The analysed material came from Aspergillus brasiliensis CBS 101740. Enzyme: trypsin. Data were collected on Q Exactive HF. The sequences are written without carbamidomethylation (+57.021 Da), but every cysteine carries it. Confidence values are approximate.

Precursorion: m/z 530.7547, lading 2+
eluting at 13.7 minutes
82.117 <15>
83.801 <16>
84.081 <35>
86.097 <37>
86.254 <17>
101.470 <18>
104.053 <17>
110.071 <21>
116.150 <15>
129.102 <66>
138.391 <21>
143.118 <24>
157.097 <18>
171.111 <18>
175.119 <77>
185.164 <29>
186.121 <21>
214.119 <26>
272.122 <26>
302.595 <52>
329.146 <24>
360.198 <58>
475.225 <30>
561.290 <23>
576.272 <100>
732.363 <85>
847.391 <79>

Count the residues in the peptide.
It contains 12 residues.

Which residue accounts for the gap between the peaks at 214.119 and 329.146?
The two peaks differ by 115.027; this matches aspartate (D), residue mass 115.027.

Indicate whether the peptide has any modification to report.
Yes, it carries deamidation on N8.

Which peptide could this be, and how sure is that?
1. GGVDGVTN(deam)GGAR [0.99]

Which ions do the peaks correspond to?
129.102 is int GV-CO; 157.097 is int GV; 175.119 is y1; 186.121 is a3; 214.119 is b3; 272.122 is int GVD; 329.146 is b4; 360.198 is y4; 475.225 is y5; 576.272 is y6; 732.363 is y8; 847.391 is y9

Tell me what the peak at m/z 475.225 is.
The peak at m/z 475.225 is the ion y5, which here means the last 5 residues (NGGAR), charge 1+.

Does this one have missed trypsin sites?
None present.